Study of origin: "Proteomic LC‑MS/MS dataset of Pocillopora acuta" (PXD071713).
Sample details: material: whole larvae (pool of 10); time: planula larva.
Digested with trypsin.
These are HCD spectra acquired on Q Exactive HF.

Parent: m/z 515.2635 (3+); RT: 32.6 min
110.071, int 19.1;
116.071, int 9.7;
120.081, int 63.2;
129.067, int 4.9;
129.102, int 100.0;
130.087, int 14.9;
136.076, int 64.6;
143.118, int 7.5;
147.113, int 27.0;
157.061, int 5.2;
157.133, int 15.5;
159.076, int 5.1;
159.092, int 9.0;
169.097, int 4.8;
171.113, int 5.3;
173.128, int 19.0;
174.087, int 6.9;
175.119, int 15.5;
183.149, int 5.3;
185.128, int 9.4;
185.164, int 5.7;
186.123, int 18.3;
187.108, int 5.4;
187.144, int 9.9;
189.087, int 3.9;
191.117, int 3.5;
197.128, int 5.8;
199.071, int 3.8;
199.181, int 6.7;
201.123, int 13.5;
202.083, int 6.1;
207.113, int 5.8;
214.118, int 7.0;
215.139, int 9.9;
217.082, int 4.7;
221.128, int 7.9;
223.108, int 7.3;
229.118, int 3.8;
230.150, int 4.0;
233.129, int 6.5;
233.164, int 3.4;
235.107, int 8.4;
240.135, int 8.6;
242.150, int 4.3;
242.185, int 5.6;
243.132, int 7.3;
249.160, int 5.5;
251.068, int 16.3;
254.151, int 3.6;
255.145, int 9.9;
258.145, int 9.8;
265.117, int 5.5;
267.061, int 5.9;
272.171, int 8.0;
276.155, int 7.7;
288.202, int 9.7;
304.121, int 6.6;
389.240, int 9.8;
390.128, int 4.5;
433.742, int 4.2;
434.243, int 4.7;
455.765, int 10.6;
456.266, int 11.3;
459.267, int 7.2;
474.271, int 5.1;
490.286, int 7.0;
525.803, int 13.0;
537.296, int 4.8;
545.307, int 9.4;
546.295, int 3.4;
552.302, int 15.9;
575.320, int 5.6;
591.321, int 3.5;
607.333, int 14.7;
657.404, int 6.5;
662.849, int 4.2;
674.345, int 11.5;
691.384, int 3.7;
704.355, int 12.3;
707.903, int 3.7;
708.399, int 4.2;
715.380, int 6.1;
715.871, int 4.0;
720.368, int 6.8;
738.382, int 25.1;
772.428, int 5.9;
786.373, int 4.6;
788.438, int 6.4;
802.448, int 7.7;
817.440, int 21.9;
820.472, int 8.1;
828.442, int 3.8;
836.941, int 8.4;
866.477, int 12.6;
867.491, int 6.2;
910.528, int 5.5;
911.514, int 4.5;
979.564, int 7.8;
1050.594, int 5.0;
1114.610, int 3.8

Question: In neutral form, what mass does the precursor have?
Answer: Take the m/z, subtract 1.00728, multiply what remains by 3, and you get 1542.769 Da.

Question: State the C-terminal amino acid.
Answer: K (lysine).

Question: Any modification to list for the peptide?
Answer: No modifications to list.

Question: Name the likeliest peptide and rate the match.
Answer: NSEYALKWYLEK, probability 99%

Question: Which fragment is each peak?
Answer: [(129.102, "y(1)-H2O"), (136.076, "Y immonium"), (147.113, "y(1)"), (738.382, "y(5)"), (552.302, "y(4)"), (130.087, "y(1)-NH3"), (607.333, "y(9) 2+"), (525.803, "y(8) 2+"), (866.477, "y(6)"), (258.145, "y(2)-H2O"), (389.240, "y(3)"), (159.092, "W immonium"), (979.564, "y(7)"), (276.155, "y(2)"), (490.286, "y(7) 2+"), (174.087, "a(2)"), (720.368, "y(5)-H2O"), (202.083, "b(2)"), (1050.594, "y(8)"), (434.243, "y(6) 2+ isotope"), (433.742, "y(6) 2+"), (662.849, "y(10)-H2O 2+")]

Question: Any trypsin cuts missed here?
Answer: The chain stayed uncut after K7, which makes 1.

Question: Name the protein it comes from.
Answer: UspA domain-containing protein (PMEA_00011268, A0AAU9WSG8, Pocillopora meandrina), residues 16 to 27.

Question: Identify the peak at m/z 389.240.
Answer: That peak, m/z 389.240, is y(3): the last 3 residues (LEK), charge 1+.